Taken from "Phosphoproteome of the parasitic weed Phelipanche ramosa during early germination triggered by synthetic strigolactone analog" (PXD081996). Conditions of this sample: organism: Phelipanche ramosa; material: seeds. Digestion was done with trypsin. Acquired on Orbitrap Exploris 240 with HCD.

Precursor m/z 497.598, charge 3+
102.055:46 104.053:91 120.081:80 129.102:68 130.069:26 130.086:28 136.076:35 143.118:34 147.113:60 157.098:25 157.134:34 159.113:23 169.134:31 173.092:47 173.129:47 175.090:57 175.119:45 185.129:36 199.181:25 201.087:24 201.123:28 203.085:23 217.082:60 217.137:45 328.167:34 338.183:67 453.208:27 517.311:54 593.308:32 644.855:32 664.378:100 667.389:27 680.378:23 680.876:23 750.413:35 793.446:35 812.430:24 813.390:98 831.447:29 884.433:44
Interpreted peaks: 147.113 -> y(1) +K, 831.447 -> y(7), 644.855 -> y(11)^2, 680.378 -> y(12)^2 +A, 203.085 -> b(2) +MA, 129.102 -> y(1)-18, 130.086 -> y(1)-17, 130.069 -> y(2)-17^2, 175.090 -> a(2), 102.055 -> E immonium, 104.053 -> M immonium, 680.876 -> y(12)^2 iso1
Putative peptide: MATVEKAEELLEK [high]
PTMs: none
Elemental formula: C64H111N15O23S
Calculated monoisotopic mass: 1489.7698 Da
Intensity explained: 30%
Order not shown by the fragments: T3-K6, A7-E12